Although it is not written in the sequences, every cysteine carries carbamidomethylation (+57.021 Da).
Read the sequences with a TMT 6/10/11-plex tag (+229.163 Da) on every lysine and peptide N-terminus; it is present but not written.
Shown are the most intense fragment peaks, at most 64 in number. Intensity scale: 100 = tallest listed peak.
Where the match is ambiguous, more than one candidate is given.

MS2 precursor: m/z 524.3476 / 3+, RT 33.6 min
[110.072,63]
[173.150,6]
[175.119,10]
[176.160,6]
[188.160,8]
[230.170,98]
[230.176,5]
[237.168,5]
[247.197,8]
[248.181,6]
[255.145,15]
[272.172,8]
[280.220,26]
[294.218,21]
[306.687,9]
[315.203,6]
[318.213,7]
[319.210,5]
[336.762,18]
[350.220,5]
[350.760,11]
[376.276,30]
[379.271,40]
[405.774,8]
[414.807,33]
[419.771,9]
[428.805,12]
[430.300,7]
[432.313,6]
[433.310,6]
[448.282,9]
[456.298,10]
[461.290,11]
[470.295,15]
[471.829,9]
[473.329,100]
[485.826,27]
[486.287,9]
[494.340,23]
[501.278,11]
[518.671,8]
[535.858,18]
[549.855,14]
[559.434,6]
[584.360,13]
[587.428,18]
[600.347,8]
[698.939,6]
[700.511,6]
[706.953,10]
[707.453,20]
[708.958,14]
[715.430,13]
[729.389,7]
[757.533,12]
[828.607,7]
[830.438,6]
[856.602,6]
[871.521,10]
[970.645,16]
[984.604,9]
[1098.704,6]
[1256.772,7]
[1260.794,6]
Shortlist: {"KIGVNQPK": "very strong, 99%"}
Elemental formula: C63[13C]12H130N15[15N]3O17 | Intensity explained: 52% | Source protein: T-complex protein 1 subunit beta (CCT2, P78371) | Position in protein: 223-230 | Species: Homo sapiens | Precursor neutral mass: 1570.021 Da | Order not shown by the fragments: none
Fragment annotation:
m/z 473.329: y2
m/z 230.170: whole tag
m/z 379.271: b3(2+)
m/z 376.276: y1
m/z 485.826: b5(2+)
m/z 294.218: b1(2+)
m/z 587.428: b1
m/z 970.645: b5
m/z 549.855: b6(2+)
m/z 584.360: y3-NH3
m/z 715.430: y4
m/z 757.533: b3
m/z 428.805: b4(2+)
m/z 350.760: b2(2+)
m/z 871.521: y6
m/z 456.298: y2-NH3
m/z 984.604: y7
m/z 272.172: y5(3+)
m/z 518.671: precursor-NH3(3+)
m/z 828.607: a4
m/z 559.434: a1
m/z 700.511: b2
m/z 856.602: b4
m/z 1098.704: b6
m/z 237.168: y2(2+)

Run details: Sample source (organism): Homo sapiens. Experimental condition: run type: fraction series; material: cells; fraction: 8. Enzymatic digestion was performed using trypsin. Acquisition: HCD on Q Exactive HF.